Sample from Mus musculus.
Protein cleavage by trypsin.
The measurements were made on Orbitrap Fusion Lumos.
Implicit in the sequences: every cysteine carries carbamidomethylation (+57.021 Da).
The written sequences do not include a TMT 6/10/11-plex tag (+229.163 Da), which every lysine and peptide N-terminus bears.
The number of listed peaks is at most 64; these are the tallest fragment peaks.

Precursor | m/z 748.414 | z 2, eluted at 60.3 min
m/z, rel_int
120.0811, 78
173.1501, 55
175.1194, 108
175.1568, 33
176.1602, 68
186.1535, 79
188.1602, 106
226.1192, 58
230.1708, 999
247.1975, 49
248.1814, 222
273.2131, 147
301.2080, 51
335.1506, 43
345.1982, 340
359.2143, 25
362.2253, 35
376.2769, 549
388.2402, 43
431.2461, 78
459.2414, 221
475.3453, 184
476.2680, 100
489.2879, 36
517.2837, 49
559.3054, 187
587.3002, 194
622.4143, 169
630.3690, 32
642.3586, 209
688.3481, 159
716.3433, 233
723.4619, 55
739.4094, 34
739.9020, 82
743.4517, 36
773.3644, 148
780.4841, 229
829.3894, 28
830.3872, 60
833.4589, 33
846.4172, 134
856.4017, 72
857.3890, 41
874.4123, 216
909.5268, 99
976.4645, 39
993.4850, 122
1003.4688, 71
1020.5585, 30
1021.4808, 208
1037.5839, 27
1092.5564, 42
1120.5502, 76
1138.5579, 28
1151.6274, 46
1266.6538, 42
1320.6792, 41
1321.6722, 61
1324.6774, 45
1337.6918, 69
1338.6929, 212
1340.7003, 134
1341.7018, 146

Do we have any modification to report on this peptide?
No, there is none to report.

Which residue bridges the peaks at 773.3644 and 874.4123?
Here the gap is 101.0479, a match for threonine (T) with its residue mass of 101.0477.

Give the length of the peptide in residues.
Its length is 9 residues.

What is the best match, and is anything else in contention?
{"DNQEGTFVK": "99%"}

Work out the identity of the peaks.
ion	m/z
y1+	376.28
y2+	475.35
y3+	622.41
y4+	723.46
y5+	780.48
y6+	909.53
y7+	1037.58
y8+	1151.63
b1+	345.20
b2+	459.24
b3+	587.30
b4+	716.34
b5+	773.36
b6+	874.41
b7+	1021.48
b8+	1120.55
y7-NH3+	1020.56
b6-H2O+	856.40
b6-NH3+	857.39
b7-H2O+	1003.47
a2+	431.25
a3+	559.31
a4+	688.35
a6+	846.42
a7+	993.49
a8+	1092.56
prec-H2O++	739.41
prec-NH3++	739.90
immonium F	120.08
intact tag	230.17

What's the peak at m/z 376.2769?
m/z 376.2769: y1+, the last residue (K), charge 1+.

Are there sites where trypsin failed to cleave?
Count: 0.